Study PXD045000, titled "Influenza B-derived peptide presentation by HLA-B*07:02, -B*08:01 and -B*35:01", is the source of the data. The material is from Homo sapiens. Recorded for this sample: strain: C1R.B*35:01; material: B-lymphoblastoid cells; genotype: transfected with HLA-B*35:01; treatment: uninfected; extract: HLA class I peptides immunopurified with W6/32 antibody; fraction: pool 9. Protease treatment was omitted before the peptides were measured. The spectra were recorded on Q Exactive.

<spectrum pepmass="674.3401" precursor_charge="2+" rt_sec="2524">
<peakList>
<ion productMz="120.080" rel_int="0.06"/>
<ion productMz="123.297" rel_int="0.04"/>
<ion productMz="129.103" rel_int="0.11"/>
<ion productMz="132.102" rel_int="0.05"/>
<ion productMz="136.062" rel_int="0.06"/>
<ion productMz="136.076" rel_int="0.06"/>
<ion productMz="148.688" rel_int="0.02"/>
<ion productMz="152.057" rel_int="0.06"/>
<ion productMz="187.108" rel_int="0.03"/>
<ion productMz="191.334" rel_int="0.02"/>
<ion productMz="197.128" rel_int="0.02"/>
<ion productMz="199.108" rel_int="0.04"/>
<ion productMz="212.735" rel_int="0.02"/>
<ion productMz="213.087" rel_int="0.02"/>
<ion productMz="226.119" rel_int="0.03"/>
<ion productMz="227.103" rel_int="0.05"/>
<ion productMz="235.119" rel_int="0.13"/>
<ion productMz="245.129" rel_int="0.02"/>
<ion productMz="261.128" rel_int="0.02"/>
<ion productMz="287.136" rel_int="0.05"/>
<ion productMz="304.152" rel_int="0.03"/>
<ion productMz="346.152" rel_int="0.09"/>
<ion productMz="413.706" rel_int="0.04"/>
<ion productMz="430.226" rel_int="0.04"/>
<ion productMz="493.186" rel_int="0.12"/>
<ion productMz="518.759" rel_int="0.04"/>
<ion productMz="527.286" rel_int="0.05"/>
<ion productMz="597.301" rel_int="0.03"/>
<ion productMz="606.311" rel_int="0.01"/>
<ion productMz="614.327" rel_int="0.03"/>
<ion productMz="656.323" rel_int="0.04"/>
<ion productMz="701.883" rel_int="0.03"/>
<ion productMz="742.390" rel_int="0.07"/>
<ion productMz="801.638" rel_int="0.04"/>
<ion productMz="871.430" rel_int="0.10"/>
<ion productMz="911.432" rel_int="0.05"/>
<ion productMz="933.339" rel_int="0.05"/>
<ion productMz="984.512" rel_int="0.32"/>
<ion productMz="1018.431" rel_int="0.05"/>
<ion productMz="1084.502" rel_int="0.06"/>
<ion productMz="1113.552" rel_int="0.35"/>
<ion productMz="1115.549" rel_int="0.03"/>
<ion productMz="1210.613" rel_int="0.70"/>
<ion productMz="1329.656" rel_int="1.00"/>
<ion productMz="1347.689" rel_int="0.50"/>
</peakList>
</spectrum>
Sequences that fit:
* HPELEQYRLY 0.99
Elemental formula: C62H90N16O18
Annotation:
- y4, 614.327
- y5, 742.390
- y6, 871.430
- y7, 984.512
- y8, 1113.552
- y9, 1210.613
- b2, 235.119
- y4-17, 597.301
- b3-18, 346.152
- imm(Y), 136.076